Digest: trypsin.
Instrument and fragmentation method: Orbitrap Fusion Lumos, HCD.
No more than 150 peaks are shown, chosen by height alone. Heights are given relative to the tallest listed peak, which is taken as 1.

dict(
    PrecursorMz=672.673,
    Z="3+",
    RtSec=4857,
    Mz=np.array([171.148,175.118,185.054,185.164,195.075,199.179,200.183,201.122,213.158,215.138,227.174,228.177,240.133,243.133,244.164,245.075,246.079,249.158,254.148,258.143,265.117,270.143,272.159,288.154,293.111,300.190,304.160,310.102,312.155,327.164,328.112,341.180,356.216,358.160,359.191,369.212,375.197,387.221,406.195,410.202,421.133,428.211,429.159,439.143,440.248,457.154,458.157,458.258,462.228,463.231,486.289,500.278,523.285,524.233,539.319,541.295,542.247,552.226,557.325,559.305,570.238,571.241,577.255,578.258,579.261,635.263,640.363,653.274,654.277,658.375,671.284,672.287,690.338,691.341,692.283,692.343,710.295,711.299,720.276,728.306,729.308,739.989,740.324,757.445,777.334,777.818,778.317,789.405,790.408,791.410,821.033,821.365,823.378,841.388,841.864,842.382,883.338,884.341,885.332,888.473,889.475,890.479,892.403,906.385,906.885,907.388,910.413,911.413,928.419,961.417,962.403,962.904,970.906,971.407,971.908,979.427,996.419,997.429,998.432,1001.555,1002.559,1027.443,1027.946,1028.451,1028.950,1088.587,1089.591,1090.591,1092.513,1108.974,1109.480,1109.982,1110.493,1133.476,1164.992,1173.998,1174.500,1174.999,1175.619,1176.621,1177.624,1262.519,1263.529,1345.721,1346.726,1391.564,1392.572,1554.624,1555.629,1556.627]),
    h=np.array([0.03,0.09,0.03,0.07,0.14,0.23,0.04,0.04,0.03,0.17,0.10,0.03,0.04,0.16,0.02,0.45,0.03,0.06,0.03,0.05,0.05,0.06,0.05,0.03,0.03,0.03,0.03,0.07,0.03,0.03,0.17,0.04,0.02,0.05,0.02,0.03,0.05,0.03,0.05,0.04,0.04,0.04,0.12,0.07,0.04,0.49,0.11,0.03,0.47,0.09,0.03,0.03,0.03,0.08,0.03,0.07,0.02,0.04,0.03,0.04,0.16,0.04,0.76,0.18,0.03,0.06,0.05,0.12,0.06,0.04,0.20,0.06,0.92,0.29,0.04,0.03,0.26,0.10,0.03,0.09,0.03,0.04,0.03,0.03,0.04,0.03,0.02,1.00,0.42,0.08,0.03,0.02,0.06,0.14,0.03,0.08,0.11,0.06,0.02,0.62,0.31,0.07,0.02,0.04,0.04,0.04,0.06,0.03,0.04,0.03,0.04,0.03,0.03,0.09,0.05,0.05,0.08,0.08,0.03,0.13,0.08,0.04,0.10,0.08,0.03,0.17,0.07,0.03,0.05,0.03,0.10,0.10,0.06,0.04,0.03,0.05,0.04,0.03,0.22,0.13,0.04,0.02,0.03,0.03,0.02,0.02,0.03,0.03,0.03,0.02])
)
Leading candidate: [Gln->pyro-Glu]-QTDELTGLSSLVVLDSAER [99%]
Matched intensity: 72%; Bond coverage: 16 of 18; Stretches of unproven order: Q1-D3
Annotation: 175.118: y1; 185.164: int LV-CO; 195.075: b2-H2O; 201.122: int LS; 213.158: int LV; 215.138: int LT; 240.133: int GLS-H2O; 243.133: int EL; 245.075: int DE; 246.079: int DE+i; 254.148: int LTG-H2O; 258.143: int GLS; 270.143: int LSS-H2O; 272.159: int LTG; 288.154: int LSS; 300.190: int SLV; 304.160: y2; 310.102: b3-H2O; 328.112: b3; 358.160: int DEL; 359.191: int TGLS; 375.197: y3; 387.221: int SSLV; 429.159: a4; 439.143: b4-H2O; 457.154: b4; 458.157: b4+i; 462.228: y4; 463.231: y4+i; 542.247: a5; 552.226: b5-H2O; 570.238: b5; 571.241: b5+i; 577.255: y5; 578.258: y5+i; 579.261: y5+2i; 653.274: b6-H2O; 654.277: b6-H2O+i; 690.338: y6; 691.341: y6+i; 692.343: y6+2i; 710.295: b7-H2O; 711.299: b7-H2O+i; 728.306: b7; 729.308: b7+i; 789.405: y7; 790.408: y7+i; 791.410: y7+2i; 823.378: b8-H2O; 841.388: b8; 888.473: y8; 889.475: y8+i; 890.479: y8+2i; 910.413: b9-H2O; 911.413: b9-H2O+i; 928.419: b9; 1001.555: y9; 1002.559: y9+i; 1088.587: y10; 1089.591: y10+i; 1090.591: y10+2i; 1175.619: y11; 1176.621: y11+i; 1177.624: y11+2i; 1345.721: y13; 1346.726: y13+i